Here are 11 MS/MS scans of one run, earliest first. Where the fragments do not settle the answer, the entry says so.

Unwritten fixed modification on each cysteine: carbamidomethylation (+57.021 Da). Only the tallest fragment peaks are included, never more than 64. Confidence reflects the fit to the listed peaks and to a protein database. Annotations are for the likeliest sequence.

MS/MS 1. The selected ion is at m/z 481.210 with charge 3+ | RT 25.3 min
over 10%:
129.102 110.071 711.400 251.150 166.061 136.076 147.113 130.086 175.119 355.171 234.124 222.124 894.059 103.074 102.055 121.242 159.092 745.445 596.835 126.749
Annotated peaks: none
Proposed sequence: unidentified

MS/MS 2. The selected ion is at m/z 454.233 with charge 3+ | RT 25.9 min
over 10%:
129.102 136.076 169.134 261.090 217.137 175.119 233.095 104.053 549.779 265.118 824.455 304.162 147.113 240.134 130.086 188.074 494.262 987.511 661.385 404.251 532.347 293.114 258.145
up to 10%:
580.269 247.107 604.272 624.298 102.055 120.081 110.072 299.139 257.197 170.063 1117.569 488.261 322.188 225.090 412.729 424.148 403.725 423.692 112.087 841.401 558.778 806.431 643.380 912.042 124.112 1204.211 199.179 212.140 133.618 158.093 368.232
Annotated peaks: 147.113 y1 +K; 404.251 y3 +KE; 532.347 y4 +K; 661.385 y5 +E; 824.455 y6 +Y; 412.729 y6^2; 987.511 y7 +Y; 494.262 y7^2; 558.778 y8^2 +E; 624.298 y9^2 +M; 129.102 y1-H2O; 130.086 y1-NH3; 258.145 y2-H2O; 643.380 y5-H2O; 322.188 y5-H2O^2; 806.431 y6-H2O; 403.725 y6-H2O^2; 549.779 y8-H2O^2; 217.137 a2; 233.095 int(ME-CO); 257.197 int(KK); 261.090 int(ME); 265.118 int(EY-CO); 293.114 int(EY); 102.055 immonium E; 104.053 immonium M; 136.076 immonium Y
Proposed sequence: IMEYYEKKEK
Conf.: 99%

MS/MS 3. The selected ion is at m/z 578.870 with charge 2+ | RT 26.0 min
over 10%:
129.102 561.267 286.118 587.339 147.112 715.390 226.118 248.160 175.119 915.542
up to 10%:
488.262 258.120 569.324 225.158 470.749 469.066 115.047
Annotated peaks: 147.112 y1 +K; 248.160 y2 +T; 587.339 y5 +PIE; 915.542 y8 +TVK; 129.102 y1-H2O; 569.324 y5-H2O; 225.158 b2-NH3
Proposed sequence: KLTVKPIETK
Conf.: 90%

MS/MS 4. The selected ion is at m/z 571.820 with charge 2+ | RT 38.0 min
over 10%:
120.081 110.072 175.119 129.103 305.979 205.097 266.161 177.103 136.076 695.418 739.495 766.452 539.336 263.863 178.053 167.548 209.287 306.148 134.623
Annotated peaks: 539.336 y5; 695.418 y7 +GV; 766.452 y8 +A; 205.097 b2 +GF; 306.148 b3 +T; 129.103 y1-H2O; 266.161 y2-H2O; 177.103 a2; 110.072 immonium H; 120.081 immonium F
Proposed sequence: GFTAAGVLAAHK
Conf.: 90%

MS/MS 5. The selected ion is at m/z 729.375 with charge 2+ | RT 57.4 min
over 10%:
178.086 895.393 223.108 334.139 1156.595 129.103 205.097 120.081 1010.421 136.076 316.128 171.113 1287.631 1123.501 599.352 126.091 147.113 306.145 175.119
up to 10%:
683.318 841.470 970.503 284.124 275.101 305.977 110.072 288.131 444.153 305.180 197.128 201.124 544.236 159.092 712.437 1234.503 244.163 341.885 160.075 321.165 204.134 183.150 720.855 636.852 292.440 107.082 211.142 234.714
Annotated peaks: none
Proposed sequence: not identified

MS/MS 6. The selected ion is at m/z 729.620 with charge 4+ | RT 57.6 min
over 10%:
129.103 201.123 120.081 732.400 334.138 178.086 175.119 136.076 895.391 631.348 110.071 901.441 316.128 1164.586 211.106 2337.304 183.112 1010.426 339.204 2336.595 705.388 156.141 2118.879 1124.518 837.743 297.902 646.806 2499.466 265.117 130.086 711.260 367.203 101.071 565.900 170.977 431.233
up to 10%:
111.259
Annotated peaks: none
Proposed sequence: none found

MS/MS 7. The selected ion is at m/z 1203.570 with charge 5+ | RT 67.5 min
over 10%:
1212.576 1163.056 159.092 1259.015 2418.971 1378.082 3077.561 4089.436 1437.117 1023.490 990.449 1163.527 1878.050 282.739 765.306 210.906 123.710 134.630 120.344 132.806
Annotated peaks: none
Proposed sequence: no confident match

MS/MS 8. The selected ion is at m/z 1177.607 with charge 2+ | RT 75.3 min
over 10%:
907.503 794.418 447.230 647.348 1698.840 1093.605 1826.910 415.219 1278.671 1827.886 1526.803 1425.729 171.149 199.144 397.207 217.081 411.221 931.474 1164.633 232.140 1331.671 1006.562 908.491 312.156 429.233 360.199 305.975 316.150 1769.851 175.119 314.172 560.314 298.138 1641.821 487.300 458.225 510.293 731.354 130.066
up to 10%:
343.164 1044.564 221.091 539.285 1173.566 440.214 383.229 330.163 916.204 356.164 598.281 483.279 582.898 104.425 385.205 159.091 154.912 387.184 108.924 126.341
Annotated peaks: 175.119 y1 +R; 232.140 y2 +G; 360.199 y3 +Q; 447.230 y4 +S; 560.314 y5 +L; 647.348 y6 +S; 794.418 y7 +F; 907.503 y8 +I; 1006.562 y9 +V; 1093.605 y10 +S; 1164.633 y11 +A; 1278.671 y12 +N; 1425.729 y13 +F; 1526.803 y14 +T; 1641.821 y15 +D; 1698.840 y16 +G; 1769.851 y17 +A; 1826.910 y18 +G; 199.144 b2 +VV; 314.172 b3 +D; 415.219 b4 +T; 397.207 b4-H2O; 510.293 b5-H2O; 1173.566 b12-NH3; 171.149 a2; 217.081 int(DT); 298.138 int(VDT-H2O); 316.150 int(VDT); 429.233 int(VDTL)
Proposed sequence: VVDTLGAGDTFNASVIFSLSQGR
Conf.: 99%

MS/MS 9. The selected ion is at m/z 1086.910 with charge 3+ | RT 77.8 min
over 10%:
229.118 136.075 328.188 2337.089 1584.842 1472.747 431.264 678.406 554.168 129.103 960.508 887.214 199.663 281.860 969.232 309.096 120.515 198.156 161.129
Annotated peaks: none
Proposed sequence: unknown

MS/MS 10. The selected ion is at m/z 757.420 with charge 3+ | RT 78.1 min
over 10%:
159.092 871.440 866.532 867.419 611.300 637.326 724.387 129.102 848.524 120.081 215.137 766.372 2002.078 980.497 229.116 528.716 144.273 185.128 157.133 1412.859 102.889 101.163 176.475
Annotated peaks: none
Proposed sequence: no confident match

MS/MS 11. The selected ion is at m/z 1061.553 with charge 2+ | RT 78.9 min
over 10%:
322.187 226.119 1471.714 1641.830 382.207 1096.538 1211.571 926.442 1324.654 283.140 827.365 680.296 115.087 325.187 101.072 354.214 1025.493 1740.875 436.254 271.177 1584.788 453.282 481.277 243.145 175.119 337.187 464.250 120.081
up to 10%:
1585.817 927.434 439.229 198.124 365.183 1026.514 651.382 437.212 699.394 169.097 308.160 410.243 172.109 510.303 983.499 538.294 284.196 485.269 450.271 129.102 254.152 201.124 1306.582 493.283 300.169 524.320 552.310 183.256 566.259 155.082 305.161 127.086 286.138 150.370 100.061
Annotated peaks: 175.119 y1 +R; 322.187 y2 +F; 437.212 y3 +D; 566.259 y4 +E; 680.296 y6 +GG; 827.365 y7 +F; 926.442 y8 +V; 1025.493 y9 +V; 1096.538 y10 +A; 1211.571 y11 +D; 1324.654 y12 +L; 1471.714 y13 +F; 1584.788 y14 +L; 1641.830 y15 +G; 1740.875 y16 +V; 983.499 y18^2 +PQ; 254.152 b3 +VGP; 382.207 b4 +Q; 481.277 b5 +V; 538.294 b6 +G; 651.382 b7 +L; 305.161 y2-NH3; 365.183 b4-NH3; 464.250 b5-NH3; 129.102 a2; 354.214 a4; 453.282 a5; 510.303 a6; 127.086 int(GP-CO); 155.082 int(GP); 198.124 int(PQ-CO); 226.119 int(PQ); 283.140 int(GPQ); 286.138 int(DAV); 325.187 int(PQV); 101.072 immonium Q; 120.081 immonium F
Proposed sequence: VGPQVGLFLDAVVFGGEDFR
Conf.: 99%

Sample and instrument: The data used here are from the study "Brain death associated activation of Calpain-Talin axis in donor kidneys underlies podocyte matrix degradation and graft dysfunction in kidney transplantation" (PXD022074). The sample originates from Homo sapiens. Recorded for this sample: run type: fraction series; material: kidney cortex biopsy, pooled; fraction: gel slice 17. Protease: trypsin. Data acquired on Q Exactive HF.